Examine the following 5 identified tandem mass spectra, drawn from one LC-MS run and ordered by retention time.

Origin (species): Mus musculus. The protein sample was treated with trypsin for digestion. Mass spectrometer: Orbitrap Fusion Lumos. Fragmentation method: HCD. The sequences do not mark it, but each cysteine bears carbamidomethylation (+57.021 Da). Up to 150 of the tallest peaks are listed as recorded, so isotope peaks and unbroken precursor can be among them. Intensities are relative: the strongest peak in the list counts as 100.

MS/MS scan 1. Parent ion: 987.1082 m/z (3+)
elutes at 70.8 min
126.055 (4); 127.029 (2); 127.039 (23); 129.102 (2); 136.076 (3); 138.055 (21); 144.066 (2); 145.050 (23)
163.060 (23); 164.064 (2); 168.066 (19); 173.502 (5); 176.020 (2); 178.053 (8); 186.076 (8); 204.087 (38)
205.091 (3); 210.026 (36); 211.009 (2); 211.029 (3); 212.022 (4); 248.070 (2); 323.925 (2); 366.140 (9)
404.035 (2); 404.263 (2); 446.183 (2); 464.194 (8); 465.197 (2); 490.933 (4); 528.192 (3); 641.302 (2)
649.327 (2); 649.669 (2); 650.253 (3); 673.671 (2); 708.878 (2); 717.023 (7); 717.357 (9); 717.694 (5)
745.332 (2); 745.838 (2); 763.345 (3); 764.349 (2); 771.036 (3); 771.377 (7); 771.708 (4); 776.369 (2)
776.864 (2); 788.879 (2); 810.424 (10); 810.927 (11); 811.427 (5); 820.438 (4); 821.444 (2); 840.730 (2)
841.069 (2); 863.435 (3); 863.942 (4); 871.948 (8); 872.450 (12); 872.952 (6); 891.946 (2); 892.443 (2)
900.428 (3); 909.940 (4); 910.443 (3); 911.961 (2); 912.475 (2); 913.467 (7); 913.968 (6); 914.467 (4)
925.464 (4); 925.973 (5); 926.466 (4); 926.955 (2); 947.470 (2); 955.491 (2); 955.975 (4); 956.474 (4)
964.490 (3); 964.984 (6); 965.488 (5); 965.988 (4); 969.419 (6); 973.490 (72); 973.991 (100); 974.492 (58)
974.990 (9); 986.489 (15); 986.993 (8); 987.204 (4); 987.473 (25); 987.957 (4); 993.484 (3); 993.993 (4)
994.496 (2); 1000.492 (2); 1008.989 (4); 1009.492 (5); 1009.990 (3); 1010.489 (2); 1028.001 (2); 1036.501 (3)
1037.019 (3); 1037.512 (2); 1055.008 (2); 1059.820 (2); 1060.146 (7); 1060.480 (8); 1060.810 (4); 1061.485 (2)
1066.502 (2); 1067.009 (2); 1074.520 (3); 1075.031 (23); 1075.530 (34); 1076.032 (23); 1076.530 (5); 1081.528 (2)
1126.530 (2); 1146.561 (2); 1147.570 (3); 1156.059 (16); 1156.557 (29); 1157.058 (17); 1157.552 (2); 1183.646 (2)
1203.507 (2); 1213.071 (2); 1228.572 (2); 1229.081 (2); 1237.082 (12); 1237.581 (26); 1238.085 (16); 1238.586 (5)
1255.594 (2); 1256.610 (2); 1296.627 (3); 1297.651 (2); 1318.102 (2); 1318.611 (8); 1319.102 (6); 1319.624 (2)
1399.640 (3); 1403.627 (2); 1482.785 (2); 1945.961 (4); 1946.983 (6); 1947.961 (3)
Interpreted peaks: y3 +TRK at 404.263 | y12++ at 708.878 | b3 +YYH at 464.194 | b5 +GE at 650.253 | b6 +L at 763.345 | b9 +SYL at 1126.530 | y1-H2O at 129.102 | b3-H2O at 446.183 | b6-H2O at 745.332 | HexNAc fragment oxonium at 138.055 | HexNAc fragment oxonium at 144.066 | HexNAc-2H2O oxonium at 168.066 | HexNAc-H2O oxonium at 186.076 | HexNAc oxonium at 204.087 | HexHexNAc oxonium at 366.140 | Hex2HexNAc oxonium at 528.192 | Y1+++ at 649.327 | Y2+++ at 717.023 | Y3+++ at 771.036 | Y0++ at 871.948 | Y1++ at 973.490 | Y2++ at 1075.031 | Y3++ at 1156.059 | Y4++ at 1237.082 | Y5++ at 1318.102 | Y1 at 1945.961 | imm Y at 136.076 | HexNAc oxonium M+1 at 205.091 | b3 M+1 at 465.197 | Y2+++ M+1 at 717.357 | Y2+++ M+2 at 717.694 | b6 M+1 at 764.349 | Y3+++ M+1 at 771.377 | Y3+++ M+2 at 771.708 | Y0++ M+1 at 872.450 | Y0++ M+2 at 872.952 | Y1++ M+1 at 973.991 | Y1++ M+2 at 974.492 | Y1++ M+3 at 974.990 | Y2++ M+1 at 1075.530 | Y2++ M+2 at 1076.032 | Y2++ M+3 at 1076.530 | Y3++ M+1 at 1156.557 | Y3++ M+2 at 1157.058 | Y3++ M+3 at 1157.552 | Y4++ M+1 at 1237.581 | Y4++ M+2 at 1238.085 | Y4++ M+3 at 1238.586
Match: YYHGELSYLN(+1216.42)VTRK
Certainty: 90%
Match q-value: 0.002
Order not fixed by the main ion series: G4-E5, S7-L9, N10-V11, T12-K14

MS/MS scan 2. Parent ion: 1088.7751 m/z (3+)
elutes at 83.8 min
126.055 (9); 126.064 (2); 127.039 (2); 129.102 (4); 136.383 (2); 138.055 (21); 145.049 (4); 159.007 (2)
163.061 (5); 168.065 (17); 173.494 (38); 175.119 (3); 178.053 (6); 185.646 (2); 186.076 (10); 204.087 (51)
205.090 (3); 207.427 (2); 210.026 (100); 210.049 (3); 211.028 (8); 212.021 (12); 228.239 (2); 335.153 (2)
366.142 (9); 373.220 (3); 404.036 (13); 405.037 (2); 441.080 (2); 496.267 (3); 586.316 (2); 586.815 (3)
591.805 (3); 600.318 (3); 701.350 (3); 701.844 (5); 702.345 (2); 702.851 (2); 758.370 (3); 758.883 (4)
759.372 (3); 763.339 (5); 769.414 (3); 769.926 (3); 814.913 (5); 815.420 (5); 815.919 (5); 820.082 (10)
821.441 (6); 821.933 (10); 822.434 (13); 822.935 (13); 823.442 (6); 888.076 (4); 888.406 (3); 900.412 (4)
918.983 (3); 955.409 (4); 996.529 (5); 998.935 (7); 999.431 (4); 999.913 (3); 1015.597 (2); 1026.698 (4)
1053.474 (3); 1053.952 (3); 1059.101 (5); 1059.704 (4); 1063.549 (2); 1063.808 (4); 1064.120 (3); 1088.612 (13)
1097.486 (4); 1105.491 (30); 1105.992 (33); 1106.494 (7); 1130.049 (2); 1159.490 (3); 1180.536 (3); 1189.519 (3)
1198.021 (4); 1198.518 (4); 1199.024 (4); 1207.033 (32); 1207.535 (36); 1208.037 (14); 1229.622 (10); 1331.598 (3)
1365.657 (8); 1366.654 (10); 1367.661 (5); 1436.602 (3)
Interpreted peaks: y1 +R at 175.119 | y2 +C at 335.153 | y6 at 763.339 | y7 +H at 900.412 | y11 at 1436.602 | y15++ at 955.409 | y16++ +S at 998.935 | HexNAc fragment oxonium at 138.055 | HexNAc-2H2O oxonium at 168.065 | HexNAc-H2O oxonium at 186.076 | HexNAc oxonium at 204.087 | HexHexNAc oxonium at 366.142 | Y0++ at 1105.491 | Y1++ at 1207.033 | HexNAc oxonium M+1 at 205.090 | y16++ M+1 at 999.431 | Y0++ M+1 at 1105.992 | Y0++ M+2 at 1106.494 | Y1++ M+1 at 1207.535 | Y1++ M+2 at 1208.037
Match: N(+1054.37)VSGTWEFTCQHGELECR
Certainty: 90%
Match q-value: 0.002
Organism: Mus musculus
Order not fixed by the main ion series: N1-V2, G4-E7, F8-Q11, G13-E16

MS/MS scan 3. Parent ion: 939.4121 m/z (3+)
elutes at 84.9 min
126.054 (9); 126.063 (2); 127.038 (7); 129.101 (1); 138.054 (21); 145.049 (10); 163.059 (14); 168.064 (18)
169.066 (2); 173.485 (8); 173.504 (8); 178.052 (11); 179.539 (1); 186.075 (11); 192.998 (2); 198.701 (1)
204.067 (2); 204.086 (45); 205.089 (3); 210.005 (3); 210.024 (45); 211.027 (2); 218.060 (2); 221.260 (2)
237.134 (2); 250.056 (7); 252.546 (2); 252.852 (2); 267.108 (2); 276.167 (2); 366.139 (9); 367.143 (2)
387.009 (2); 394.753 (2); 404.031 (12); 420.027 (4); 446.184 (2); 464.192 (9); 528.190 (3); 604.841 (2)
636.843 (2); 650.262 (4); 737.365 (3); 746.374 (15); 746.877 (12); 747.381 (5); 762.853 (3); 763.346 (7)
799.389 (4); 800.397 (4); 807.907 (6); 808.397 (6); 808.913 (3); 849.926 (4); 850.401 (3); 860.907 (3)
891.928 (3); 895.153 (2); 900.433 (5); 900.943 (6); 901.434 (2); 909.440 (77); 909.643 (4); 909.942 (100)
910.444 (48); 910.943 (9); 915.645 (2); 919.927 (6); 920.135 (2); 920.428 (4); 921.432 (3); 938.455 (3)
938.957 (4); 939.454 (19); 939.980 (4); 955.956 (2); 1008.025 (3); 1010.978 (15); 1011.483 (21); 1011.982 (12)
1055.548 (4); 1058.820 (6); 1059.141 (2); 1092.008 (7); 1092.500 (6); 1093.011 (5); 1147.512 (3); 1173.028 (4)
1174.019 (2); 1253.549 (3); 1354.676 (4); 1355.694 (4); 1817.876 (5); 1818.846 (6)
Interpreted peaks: y2 +TR at 276.167 | b3 +YYH at 464.192 | b5 +GE at 650.262 | b6 +L at 763.346 | b3-H2O at 446.184 | HexNAc fragment oxonium at 138.054 | HexNAc-2H2O oxonium at 168.064 | HexNAc-H2O oxonium at 186.075 | HexNAc oxonium at 204.086 | HexHexNAc oxonium at 366.139 | Hex2HexNAc oxonium at 528.190 | Y0++ at 807.907 | Y1++ at 909.440 | Y2++ at 1010.978 | Y3++ at 1092.008 | Y4++ at 1173.028 | Y1 at 1817.876 | HexNAc-2H2O oxonium M+1 at 169.066 | HexNAc oxonium M+1 at 205.089 | HexHexNAc oxonium M+1 at 367.143 | Y1++ M+1 at 909.942 | Y1++ M+2 at 910.444 | Y1++ M+3 at 910.943 | Y2++ M+1 at 1011.483 | Y2++ M+2 at 1011.982 | Y3++ M+1 at 1092.500 | Y3++ M+2 at 1093.011
Match: YYHGELSYLNVTR carrying about 1200 Da of N-glycan of unsettled composition, taking the precursor as the M+1 isotope peak
Certainty: 90%

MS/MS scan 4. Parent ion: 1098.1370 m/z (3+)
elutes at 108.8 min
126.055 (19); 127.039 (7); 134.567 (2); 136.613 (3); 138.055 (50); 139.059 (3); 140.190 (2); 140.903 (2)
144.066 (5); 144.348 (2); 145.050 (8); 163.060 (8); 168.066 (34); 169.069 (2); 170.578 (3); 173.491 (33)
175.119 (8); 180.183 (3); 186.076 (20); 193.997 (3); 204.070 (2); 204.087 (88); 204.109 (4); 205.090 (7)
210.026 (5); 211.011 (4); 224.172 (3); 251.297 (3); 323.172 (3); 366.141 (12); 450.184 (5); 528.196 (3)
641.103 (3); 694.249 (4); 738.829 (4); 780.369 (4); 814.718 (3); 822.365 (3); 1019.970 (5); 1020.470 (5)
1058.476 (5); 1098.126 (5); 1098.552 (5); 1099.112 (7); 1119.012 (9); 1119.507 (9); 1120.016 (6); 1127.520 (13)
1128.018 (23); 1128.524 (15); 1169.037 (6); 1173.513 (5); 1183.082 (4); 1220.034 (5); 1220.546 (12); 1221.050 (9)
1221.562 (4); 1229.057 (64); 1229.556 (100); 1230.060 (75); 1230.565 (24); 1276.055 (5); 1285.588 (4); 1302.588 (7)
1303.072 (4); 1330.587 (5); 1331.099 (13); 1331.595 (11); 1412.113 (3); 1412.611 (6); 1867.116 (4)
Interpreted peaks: y1 +R at 175.119 | y3 +CD at 450.184 | y5 +ED at 694.249 | y8 +HVK at 1058.476 | y9 +D at 1173.513 | y12++ +GFV at 738.829 | y17++ at 1019.970 | HexNAc fragment oxonium at 138.055 | HexNAc fragment oxonium at 144.066 | HexNAc-2H2O oxonium at 168.066 | HexNAc-H2O oxonium at 186.076 | HexNAc oxonium at 204.087 | HexHexNAc oxonium at 366.141 | Hex2HexNAc oxonium at 528.196 | Y0++ at 1127.520 | Y1++ at 1229.057 | Y2++ at 1330.587 | HexNAc fragment oxonium M+1 at 139.059 | HexNAc-2H2O oxonium M+1 at 169.069 | HexNAc oxonium M+1 at 205.090 | y17++ M+1 at 1020.470 | Y0++ M+1 at 1128.018 | Y0++ M+2 at 1128.524 | Y1++ M+1 at 1229.556 | Y1++ M+2 at 1230.060 | Y1++ M+3 at 1230.565 | Y2++ M+1 at 1331.099 | Y2++ M+2 at 1331.595
Match: TNSSFIQGFVDHVKEDCDR with an N-glycan of about 1038 Da, composition not settled
Certainty: 90%

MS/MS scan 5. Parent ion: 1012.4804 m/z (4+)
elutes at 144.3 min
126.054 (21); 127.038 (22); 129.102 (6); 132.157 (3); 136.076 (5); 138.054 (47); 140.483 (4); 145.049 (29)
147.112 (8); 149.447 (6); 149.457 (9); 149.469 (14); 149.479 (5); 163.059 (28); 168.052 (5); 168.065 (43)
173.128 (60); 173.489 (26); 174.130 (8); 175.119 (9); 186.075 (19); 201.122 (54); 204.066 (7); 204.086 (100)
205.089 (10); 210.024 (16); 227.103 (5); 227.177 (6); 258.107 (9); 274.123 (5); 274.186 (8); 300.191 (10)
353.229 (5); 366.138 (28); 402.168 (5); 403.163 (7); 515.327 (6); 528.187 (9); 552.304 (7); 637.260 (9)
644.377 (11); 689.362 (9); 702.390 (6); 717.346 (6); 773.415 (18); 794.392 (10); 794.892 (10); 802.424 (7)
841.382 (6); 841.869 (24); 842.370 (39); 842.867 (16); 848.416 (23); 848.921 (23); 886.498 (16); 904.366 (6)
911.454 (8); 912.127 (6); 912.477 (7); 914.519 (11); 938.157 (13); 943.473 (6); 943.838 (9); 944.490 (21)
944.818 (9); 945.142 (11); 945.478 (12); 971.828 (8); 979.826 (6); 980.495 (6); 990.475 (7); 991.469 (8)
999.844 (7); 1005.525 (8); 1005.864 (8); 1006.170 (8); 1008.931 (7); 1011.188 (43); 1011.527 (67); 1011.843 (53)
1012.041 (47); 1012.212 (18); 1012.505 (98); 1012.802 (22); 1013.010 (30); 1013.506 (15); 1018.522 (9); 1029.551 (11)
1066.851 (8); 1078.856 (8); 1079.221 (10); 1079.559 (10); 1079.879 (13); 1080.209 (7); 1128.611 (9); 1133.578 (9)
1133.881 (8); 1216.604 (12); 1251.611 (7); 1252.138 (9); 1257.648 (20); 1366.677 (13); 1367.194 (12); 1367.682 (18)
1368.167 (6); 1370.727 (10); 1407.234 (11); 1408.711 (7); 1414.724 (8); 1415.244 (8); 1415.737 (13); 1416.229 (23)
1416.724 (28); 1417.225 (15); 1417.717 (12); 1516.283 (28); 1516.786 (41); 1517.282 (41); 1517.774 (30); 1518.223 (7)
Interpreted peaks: y1 +K at 147.112 | y4 +YLE at 552.304 | y5 +H at 689.362 | y13++ at 794.392 | b2 +TV at 201.122 | b3 +V at 300.191 | y1-H2O at 129.102 | a2 at 173.128 | HexNAc fragment oxonium at 138.054 | HexNAc-2H2O oxonium at 168.065 | HexNAc-H2O oxonium at 186.075 | HexNAc oxonium at 204.086 | HexHexNAc oxonium at 366.138 | Hex2HexNAc oxonium at 528.187 | Y0++ at 1414.724 | Y1++ at 1516.283 | int EAG at 258.107 | imm Y at 136.076 | a2 M+1 at 174.130 | HexNAc oxonium M+1 at 205.089 | y13++ M+1 at 794.892 | Y1++ M+1 at 1516.786 | Y1++ M+2 at 1517.282 | Y1++ M+3 at 1517.774
Match: TVVTEAGNLLKDN(+1216.42)ATQEEILHYLEK picked at isotope +2
Certainty: 90%
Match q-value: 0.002
Organism: Mus musculus
Order not fixed by the main ion series: T1-V2, T4-D12, N13-L20, Y22-E24